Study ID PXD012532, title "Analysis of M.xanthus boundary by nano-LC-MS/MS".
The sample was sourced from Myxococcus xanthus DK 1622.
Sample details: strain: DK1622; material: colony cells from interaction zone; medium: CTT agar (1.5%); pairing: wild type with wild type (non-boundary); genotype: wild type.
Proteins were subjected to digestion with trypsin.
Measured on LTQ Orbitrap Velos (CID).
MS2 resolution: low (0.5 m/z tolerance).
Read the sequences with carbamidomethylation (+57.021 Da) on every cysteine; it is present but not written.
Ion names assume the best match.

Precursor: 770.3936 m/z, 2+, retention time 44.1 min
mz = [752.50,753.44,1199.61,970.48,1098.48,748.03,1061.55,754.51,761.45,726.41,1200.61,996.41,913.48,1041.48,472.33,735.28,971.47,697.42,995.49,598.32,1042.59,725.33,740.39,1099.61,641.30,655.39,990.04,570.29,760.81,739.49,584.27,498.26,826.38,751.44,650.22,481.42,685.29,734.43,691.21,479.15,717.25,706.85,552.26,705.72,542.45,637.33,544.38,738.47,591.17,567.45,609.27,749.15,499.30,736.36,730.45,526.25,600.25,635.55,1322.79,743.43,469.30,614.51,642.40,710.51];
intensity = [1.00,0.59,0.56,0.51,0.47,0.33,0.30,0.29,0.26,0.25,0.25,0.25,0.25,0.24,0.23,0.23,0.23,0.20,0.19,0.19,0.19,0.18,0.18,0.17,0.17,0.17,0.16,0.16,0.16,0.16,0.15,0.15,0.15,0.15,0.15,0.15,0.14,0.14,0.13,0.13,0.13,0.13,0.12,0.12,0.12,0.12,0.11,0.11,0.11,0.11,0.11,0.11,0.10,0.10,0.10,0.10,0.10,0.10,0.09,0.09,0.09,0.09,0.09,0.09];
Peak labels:
y12: 1199.61
y9: 970.48
y11: 1098.48
prec-H2O++: 761.45
y12 isotope: 1200.61
y8: 913.48
y10: 1041.48
y9 isotope: 971.47
y6: 697.42
y10 isotope: 1042.59
y11 isotope: 1099.61
b7: 570.29
y5: 584.27
y7: 826.38
b7-H2O: 552.26
a7: 542.45
b8-H2O: 609.27
b6: 499.30
b14: 1322.79
y4: 469.30
Possible identities:
1. AVAVTGAGSELDNHAK [secure]
Mods: none
Formula: C64H106N20O24
Theoretical neutral mass: 1538.7689 Da
Error: +2.4 ppm
Bond coverage: 10 of 15
Organism: Myxococcus xanthus
Neutral mass: 1538.773 Da
Residues whose order the peaks leave open: A1-V4, N13-H14, A15-K16